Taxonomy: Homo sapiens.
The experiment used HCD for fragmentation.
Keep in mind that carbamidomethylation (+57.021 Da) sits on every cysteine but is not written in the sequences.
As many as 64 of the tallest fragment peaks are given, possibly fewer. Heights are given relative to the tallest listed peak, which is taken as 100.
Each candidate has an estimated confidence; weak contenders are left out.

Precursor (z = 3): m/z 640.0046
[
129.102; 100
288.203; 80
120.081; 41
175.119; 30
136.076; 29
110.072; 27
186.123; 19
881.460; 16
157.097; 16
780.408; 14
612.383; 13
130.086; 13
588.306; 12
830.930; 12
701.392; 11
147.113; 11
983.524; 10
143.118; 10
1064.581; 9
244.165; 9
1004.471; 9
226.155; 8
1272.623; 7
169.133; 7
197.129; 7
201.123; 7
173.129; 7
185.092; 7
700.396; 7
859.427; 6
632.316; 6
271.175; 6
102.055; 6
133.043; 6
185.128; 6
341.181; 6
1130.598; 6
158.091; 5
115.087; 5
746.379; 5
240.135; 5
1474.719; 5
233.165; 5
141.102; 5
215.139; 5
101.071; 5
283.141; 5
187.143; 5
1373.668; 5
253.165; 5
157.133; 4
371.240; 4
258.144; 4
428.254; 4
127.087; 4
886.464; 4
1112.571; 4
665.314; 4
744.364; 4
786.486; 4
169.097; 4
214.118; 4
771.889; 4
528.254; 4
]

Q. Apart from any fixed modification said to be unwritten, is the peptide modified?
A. The answer is no.

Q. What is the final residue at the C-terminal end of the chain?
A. Arginine, written R.

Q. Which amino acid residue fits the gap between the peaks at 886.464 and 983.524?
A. The observed gap, 97.060, agrees with the residue mass of proline (P), 97.053.

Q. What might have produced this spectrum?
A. GVTTCLRFPGQLNADLR
Probability: 99%

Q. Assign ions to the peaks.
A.
ion	m/z
a_2+	129.102
y_2+	288.203
imm. F	120.081
y_1+	175.119
y_15++	881.460
b_2+	157.097
y_13++	780.408
y_5+	588.306
y_14++	830.930
y_6+	701.392
y_9+	983.524
int VT	201.123
int VT-CO	173.129
y_12++	700.396
b_6+	632.316
y_2-NH3+	271.175
imm. C(cam)	133.043
b_4-H2O+	341.181
y_10+	1130.598
y_1-NH3+	158.091
b_3-H2O+	240.135
imm. Q	101.071
int PGQ	283.141
b_3+	258.144
y_8+	886.464
y_10-H2O+	1112.571
y_13-NH3++	771.889

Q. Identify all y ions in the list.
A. y1, y2, y5, y6, y8, y9, y10, y12, y13, y14 and y15.